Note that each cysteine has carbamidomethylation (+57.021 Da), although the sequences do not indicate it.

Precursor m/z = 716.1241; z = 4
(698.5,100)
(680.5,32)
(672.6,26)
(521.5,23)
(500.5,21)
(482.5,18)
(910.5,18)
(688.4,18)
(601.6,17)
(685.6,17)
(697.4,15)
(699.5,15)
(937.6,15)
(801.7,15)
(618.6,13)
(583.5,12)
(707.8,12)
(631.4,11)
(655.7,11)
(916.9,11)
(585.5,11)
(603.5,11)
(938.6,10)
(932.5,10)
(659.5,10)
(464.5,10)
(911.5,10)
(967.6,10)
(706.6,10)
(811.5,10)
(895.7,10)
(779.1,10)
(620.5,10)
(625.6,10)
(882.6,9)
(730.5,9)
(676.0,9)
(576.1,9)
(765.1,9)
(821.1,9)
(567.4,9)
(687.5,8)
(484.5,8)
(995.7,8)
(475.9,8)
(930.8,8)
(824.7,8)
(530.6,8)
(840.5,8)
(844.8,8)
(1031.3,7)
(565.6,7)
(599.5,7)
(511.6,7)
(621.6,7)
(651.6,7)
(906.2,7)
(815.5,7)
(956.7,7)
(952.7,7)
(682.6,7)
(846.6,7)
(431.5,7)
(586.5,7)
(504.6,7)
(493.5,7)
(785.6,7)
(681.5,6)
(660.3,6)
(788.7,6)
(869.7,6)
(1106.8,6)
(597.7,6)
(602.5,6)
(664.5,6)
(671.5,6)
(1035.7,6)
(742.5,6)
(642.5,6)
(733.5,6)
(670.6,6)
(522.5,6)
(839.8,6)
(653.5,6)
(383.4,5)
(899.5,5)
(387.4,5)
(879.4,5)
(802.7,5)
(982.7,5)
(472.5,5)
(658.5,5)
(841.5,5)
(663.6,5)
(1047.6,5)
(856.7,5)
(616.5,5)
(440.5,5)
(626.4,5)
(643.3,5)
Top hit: GRPITPEQAAEVNAAAAAAAEAAAQEALAK
Match confidence: 90%
Other candidates: none in contention
Calculated mass: 2860.4679 Da
Precursor error: -0.2 ppm
Cleavages seen: 6 of 29
From protein: Sec20 C-terminal domain-containing protein (CHLRE_02g090650v5, A0A2K3E180)
Protein's organism: Chlamydomonas reinhardtii
Measured neutral mass: 2860.467 Da
Residues whose order the peaks leave open: G1-Q8, A9-E11, N13-A19, A20-A23, Q25-K30
Fragment assignments:
- 576.1: b11++
- 625.6: b12++
- 659.5: y6
- 730.5: y7
- 879.4: b8
- 895.7: b19++
- 932.5: b9-H2O

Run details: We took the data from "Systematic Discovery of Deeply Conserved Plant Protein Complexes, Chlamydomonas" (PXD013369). This sample is of Chlamydomonas reinhardtii origin. The digest was prepared with trypsin. Precursors were fragmented using CID. MS2 resolution: low (0.5 m/z tolerance).